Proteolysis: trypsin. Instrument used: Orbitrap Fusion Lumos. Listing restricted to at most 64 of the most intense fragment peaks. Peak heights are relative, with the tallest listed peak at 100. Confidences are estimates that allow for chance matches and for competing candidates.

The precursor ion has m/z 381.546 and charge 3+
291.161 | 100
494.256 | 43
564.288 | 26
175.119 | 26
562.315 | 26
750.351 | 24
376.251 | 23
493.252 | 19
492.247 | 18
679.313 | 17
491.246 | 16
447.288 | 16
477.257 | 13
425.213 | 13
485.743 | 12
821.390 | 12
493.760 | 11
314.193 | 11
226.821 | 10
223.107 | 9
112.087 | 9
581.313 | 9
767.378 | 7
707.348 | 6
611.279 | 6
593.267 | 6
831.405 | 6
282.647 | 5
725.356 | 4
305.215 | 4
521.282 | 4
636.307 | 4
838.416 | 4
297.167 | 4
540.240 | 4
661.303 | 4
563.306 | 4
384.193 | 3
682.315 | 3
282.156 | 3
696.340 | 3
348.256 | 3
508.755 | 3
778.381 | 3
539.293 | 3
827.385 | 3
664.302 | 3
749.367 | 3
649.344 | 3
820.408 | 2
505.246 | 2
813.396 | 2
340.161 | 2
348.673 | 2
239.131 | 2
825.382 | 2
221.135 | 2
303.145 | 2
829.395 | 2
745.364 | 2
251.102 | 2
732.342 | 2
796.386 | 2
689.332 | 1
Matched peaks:
y1+ +R: 175.119
y4+ +SYR: 581.313
y4++: 291.161
y5+ +D: 696.340
y5++: 348.673
y6+ +A: 767.378
y6++: 384.193
b1+ +[TMTpro]-A: 376.251
b2+ +A: 447.288
b3+ +D: 562.315
b4+ +S: 649.344
y2-NH3+: 314.193
y3-NH3+: 477.257
y3-NH3++: 239.131
y4-H2O+: 563.306
y4-NH3+: 564.288
y4-H2O++: 282.156
y4-NH3++: 282.647
y5-NH3+: 679.313
y5-NH3++: 340.161
y6-H2O+: 749.367
y6-NH3+: 750.351
a1+: 348.256
int. SY-CO: 223.107
int. SY: 251.102
R-NH3 immonium: 112.087
intact tag: 305.215
Assignment: [TMTpro]-AADSYRR
How sure: 99%
Other possibilities: none found
Modified residues: a TMTpro tag on the N-terminus | Elemental formula: C42[13C]7H80N14[15N]2O15 | Intensity explained: 59% | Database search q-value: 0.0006 | Neutral mass: 1141.616 Da